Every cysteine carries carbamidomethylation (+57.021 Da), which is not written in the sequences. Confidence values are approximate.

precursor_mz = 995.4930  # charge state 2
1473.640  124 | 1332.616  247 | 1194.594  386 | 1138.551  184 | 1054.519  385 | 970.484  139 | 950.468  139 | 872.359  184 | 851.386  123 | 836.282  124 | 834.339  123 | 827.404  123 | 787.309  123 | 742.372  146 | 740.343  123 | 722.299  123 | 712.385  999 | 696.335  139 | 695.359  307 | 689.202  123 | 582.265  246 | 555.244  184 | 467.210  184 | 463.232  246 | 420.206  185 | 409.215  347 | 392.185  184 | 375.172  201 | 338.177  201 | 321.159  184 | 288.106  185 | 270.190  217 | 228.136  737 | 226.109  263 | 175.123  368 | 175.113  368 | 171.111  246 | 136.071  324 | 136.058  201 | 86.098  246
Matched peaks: none
Best match: unidentified
Neutral mass: 1988.971 Da

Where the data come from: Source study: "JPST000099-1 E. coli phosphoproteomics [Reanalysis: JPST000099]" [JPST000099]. Biological source: Escherichia coli. Sample conditions: extract: phosphopeptide enrichment. Digestion enzyme: trypsin. The spectra were recorded on TripleTOF 5600.